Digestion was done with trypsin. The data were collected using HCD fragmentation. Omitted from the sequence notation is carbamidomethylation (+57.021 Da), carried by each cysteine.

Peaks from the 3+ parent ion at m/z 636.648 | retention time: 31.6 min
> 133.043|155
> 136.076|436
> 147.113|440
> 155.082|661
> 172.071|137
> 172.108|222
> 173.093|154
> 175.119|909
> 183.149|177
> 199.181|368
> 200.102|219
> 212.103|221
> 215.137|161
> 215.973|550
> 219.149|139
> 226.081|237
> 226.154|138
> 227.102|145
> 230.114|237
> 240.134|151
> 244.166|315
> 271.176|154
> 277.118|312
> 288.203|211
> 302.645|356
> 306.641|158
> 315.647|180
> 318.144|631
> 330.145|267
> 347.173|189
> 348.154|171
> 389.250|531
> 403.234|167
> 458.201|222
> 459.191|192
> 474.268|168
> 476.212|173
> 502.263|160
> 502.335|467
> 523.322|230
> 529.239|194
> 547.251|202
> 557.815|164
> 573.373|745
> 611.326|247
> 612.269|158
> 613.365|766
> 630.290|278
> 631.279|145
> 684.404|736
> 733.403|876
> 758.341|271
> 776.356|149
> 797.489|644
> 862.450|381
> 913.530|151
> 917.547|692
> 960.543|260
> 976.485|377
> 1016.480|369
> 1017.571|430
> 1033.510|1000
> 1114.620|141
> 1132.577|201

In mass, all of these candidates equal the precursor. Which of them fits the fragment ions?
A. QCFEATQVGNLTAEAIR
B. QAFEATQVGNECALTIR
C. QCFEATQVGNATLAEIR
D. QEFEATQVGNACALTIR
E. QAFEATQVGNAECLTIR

QAFEATQVGNECALTIR (B). Matched b and y ions: 2 for A, 15 for B, 2 for C, 6 for D and 13 for E.

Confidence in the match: 99%
Fragment matches: [(133.043, "imm. C(cam)"), (155.082, "int AT-18"), (172.071, "int GN"), (172.108, "a(2)"), (173.093, "int AT"), (175.119, "y(1)"), (200.102, "b(2)"), (212.103, "int TQ-18"), (215.137, "int LT"), (230.114, "int TQ"), (271.176, "y(2)-17"), (277.118, "int FE"), (288.203, "y(2)"), (330.145, "b(3)-17"), (347.173, "b(3)"), (348.154, "int AFE"), (389.250, "y(3)"), (458.201, "b(4)-18"), (459.191, "b(4)-17"), (476.212, "b(4)"), (502.335, "y(4)"), (529.239, "b(5)-18"), (547.251, "b(5)"), (573.373, "y(5)"), (630.290, "b(6)-18"), (733.403, "y(6)"), (758.341, "b(7)-18"), (776.356, "b(7)"), (862.450, "y(7)"), (976.485, "y(8)"), (1016.480, "y(9)-17"), (1033.510, "y(9)"), (1132.577, "y(10)")]